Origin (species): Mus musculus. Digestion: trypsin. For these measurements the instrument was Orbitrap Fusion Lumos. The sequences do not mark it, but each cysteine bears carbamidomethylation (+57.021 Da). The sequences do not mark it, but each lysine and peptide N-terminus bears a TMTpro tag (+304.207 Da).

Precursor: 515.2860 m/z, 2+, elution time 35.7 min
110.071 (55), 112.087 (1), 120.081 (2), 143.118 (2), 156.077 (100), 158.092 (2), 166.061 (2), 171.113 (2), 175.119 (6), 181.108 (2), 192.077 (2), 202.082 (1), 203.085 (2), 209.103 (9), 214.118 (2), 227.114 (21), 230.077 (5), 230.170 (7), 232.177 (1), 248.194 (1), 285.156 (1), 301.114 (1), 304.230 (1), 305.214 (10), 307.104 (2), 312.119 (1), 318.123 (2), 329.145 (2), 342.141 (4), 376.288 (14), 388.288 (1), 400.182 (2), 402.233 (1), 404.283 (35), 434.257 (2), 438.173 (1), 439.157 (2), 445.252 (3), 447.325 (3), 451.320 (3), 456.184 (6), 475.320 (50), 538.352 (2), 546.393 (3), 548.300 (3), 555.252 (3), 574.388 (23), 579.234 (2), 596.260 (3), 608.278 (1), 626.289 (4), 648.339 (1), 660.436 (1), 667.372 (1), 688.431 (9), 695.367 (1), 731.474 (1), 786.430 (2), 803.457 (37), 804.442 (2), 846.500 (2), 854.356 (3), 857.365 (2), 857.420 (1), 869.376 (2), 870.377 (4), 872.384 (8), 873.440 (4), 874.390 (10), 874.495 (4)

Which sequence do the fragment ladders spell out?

Precursor m/z 515.2860, charge 2+, neutral mass 1028.557 Da.

y series from the C-terminal end, starting value H2O + H+ (19.018):
y1 156.077: +137.059 = H
y2 227.114: +71.037 = A
y3 342.141: +115.027 = D
y4 456.184: +114.043 = N
y5 555.252: +99.068 = V
y6 626.289: +71.037 = A
Beyond the last y ion, up to the whole peptide (MH+): 403.28 = V with the terminal +304.21

From a start of one proton (1.007), the b ions read from the N-terminal end:
b1 404.283: +403.276 = V with the terminal +304.21
b2 475.320: +71.037 = A
b3 574.388: +99.068 = V
b4 688.431: +114.043 = N
b5 803.457: +115.026 = D
b6 874.495: +71.038 = A
Spacing between the final b ion and MH+ minus water: 137.06 = H

We match the spectrum to VAVNDAH, calculated mass 1028.558 Da.

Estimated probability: 0.99
Ions assigned:
m/z 110.071: Imm-H
m/z 143.118: internal-AV-28
m/z 156.077: y1
m/z 171.113: internal-AV
m/z 202.082: internal-ND-28
m/z 209.103: y2-18
m/z 214.118: internal-VN
m/z 227.114: y2
m/z 230.077: internal-ND
m/z 285.156: internal-AVN
m/z 301.114: internal-NDA
m/z 305.214: intact tag
m/z 329.145: internal-VND
m/z 342.141: y3
m/z 376.288: a1
m/z 400.182: internal-AVND
m/z 404.283: b1
m/z 438.173: y4-18
m/z 439.157: y4-17
m/z 447.325: a2
m/z 456.184: y4
m/z 475.320: b2
m/z 546.393: a3
m/z 555.252: y5
m/z 574.388: b3
m/z 608.278: y6-18
m/z 626.289: y6
m/z 660.436: a4
m/z 688.431: b4
m/z 786.430: b5-17
m/z 803.457: b5
m/z 846.500: a6
m/z 874.495: b6